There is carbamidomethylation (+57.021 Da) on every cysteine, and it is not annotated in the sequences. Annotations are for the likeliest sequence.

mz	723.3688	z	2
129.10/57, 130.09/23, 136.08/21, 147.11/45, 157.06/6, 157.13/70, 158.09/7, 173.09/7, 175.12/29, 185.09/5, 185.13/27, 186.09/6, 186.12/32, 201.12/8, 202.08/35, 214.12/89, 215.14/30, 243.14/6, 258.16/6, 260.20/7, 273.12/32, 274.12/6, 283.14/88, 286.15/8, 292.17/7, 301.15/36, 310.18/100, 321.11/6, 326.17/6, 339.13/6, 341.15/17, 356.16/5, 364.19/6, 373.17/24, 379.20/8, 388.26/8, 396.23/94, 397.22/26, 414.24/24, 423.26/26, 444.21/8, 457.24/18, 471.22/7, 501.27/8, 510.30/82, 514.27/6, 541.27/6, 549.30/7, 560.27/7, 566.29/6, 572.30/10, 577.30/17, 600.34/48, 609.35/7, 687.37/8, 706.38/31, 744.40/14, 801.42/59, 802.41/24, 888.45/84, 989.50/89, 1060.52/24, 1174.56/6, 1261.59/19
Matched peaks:
147.11  y1
260.20  y2
388.26  y3
600.34  y5
687.37  y6
744.40  y7
801.42  y8
888.45  y9
989.50  y10
1060.52  y11
1174.56  y12
1261.59  y13
185.13  b2
457.24  b5
129.10  y1-H2O
130.09  y1-NH3
364.19  y7-NH3²⁺
541.27  b6-NH3
157.13  a2
202.08  int SGG
273.12  int SNA
341.15  int PDQ
Candidate sequences:
#1 AISNATSGGSPDQIK, probability 99%
Mods: none
Formula: C59H100N18O24
Theoretical neutral mass: 1444.7158 Da
Precursor mass error: +5.0 ppm
Bond coverage: 12 of 14
Order not shown by the fragments: A1-I2, P11-D12

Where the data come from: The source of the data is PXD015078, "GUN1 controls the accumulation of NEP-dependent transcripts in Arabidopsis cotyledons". The sample was obtained from Arabidopsis thaliana. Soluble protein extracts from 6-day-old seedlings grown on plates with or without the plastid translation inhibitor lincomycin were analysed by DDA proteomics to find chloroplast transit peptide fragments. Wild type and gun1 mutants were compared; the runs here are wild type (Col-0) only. The sample: strain: Col-0; genotype: wild type; material: seedlings (cotyledons); treatment: lincomycin; time: 6 days after sowing; extract: soluble protein fraction. The digest was prepared with trypsin. Measurements were performed with Q Exactive as the instrument.